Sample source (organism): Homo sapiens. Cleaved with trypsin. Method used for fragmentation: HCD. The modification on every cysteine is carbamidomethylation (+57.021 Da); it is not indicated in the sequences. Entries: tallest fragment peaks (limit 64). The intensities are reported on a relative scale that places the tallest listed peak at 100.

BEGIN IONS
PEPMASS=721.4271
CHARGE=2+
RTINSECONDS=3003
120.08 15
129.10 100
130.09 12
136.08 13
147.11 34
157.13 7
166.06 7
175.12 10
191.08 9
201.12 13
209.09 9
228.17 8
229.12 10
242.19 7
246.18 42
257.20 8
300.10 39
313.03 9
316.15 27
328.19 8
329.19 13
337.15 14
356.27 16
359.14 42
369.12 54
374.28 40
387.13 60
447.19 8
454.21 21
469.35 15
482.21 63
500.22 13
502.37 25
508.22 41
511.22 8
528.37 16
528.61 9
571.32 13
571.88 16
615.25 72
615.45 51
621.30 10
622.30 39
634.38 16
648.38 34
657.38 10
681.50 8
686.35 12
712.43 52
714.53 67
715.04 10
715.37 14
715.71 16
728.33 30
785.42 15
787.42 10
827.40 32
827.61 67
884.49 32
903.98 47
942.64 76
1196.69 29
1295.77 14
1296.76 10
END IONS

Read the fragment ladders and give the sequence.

Neutral precursor mass: 1440.840 Da, from m/z 721.4271 at charge 2+.

y ions in order from the C-terminus, measured from water plus a proton (19.018):
y1 147.11: +128.09 = K
y2 246.18: +99.07 = V
y3 374.28: +128.10 = K
y4 502.37: +128.09 = K
y5 615.45: +113.08 = L/I
y6 714.53: +99.08 = V
y7 827.61: +113.08 = L/I
y8 942.64: +115.03 = D
What is left from the last y ion to MH+: 499.21 = a gap, left open

b series, N-terminal residue first, counted from a proton (1.007):
b? 300.10: +299.09 = a gap, left open
b? 387.13: +87.03 = S
b? 500.22: +113.09 = L/I
b? 615.25: +115.03 = D
b? 728.33: +113.08 = L/I
b? 827.40: +99.07 = V
b? 1196.69: +369.29 = a gap, left open
From the last b ion to the whole peptide (MH+ - H2O): 227.15 = a gap, perhaps A + R, or K + V, or L/I + N, or Q + V

From these steps alone: [gap 299.09]SLDLVLKKVK. L stands for leucine or isoleucine, which have the same mass.

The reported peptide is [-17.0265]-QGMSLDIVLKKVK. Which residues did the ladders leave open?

Gap 299.09 -> [-17.0265]-QGM (299.094)
Calculated mass 1440.837 Da; observed 1440.840 Da.

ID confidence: high
Ions assigned:
- y1, 147.11
- y2, 246.18
- y3, 374.28
- y4, 502.37
- y5, 615.45
- y6, 714.53
- y7, 827.61
- y8, 942.64
- y9^2+, 528.37
- y10^2+, 571.88
- b3, 300.10
- b4, 387.13
- b5, 500.22
- b6, 615.25
- b7, 728.33
- b8, 827.40
- b11, 1196.69
- b12^2+, 648.38
- y1-H2O, 129.10
- y1-NH3, 130.09
- y2-H2O, 228.17
- y3-H2O, 356.27
- b4-H2O, 369.12
- b5-H2O, 482.21
- a4, 359.14
- precursor-H2O^2+, 712.43
- internal SL, 201.12
- internal LD, 229.12
- internal LK, 242.19
- internal KK, 257.20
- internal SLD, 316.15
- internal DIV, 328.19
- internal VLKK, 469.35